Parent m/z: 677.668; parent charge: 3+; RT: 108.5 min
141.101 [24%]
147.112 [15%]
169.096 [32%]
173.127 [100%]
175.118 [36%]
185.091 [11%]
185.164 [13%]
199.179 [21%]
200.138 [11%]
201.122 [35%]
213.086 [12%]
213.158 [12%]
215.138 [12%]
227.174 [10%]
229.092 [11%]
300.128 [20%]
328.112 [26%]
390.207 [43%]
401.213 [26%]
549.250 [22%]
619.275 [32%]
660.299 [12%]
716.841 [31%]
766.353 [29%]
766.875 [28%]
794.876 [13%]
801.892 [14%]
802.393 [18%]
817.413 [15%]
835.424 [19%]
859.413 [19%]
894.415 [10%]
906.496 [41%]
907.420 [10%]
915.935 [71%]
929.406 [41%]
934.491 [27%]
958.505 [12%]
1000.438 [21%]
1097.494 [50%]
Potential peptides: unassigned

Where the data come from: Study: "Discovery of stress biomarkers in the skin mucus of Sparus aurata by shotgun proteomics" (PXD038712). Sample: Sparus aurata. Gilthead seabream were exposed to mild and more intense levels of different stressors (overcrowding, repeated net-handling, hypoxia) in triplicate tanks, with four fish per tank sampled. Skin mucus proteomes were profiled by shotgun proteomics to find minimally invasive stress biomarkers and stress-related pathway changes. Experimental condition: material: skin mucus; treatment: hypoxia. Digestion enzyme: trypsin. Acquisition was done on Q Exactive.